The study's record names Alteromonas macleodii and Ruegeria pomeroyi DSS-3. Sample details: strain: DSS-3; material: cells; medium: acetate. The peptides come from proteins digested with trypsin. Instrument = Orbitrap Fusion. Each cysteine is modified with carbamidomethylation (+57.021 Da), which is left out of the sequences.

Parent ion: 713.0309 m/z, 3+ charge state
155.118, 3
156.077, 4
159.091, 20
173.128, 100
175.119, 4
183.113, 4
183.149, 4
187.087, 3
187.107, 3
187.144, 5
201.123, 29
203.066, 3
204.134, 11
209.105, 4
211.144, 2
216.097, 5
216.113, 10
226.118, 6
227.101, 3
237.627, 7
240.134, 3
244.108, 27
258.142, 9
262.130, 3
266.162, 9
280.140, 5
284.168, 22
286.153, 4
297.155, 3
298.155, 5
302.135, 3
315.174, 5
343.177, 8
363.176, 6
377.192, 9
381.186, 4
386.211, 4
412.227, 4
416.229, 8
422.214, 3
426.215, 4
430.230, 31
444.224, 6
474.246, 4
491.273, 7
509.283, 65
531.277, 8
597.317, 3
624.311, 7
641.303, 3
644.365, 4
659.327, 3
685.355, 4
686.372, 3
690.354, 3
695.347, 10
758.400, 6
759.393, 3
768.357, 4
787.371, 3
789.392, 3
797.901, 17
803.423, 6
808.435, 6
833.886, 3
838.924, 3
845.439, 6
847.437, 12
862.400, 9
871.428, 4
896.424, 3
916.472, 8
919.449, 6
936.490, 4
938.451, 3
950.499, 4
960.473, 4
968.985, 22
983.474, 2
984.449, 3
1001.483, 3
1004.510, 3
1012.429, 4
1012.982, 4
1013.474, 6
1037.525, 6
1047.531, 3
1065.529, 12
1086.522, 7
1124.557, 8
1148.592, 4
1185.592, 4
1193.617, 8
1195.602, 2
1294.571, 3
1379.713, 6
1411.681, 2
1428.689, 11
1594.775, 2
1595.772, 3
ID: TVGWVSQWKEQLADPQHK (99%)
Modified residues: none; Elemental formula: C97H145N27O28; Intensity explained: 62%; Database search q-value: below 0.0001; Residues the ladder does not order: T1-V2, S6-Q7, H17-K18
Interpreted peaks: a2 (173.128), y4 (509.283), b2 (201.123), internal-GW (244.108), y16++ (968.985), y2 (284.168), imm W (159.091), y13++ (797.901), y14++ (847.437), y9 (1065.529), y6 (695.347), internal-GW-CO (216.113), b3 (258.142), y2-H2O (266.162), a4 (416.229), y10 (1193.617), internal-VGW (343.177), y4-H2O (491.273), y5 (624.311), b4 (444.224), internal-PQ (226.118), internal-PQH (363.176), y11 (1379.713), y7 (808.435), internal-SQ (216.097), y16-NH3++ (960.473), internal-WV (286.153), b4-H2O (426.215), b2-H2O (183.113), y8 (936.490), y3 (412.227), y11++ (690.354), y13-NH3++ (789.392), internal-VS (187.107), y9-H2O (1047.531), b3-H2O (240.134), y10++ (597.317), y14-NH3++ (838.924)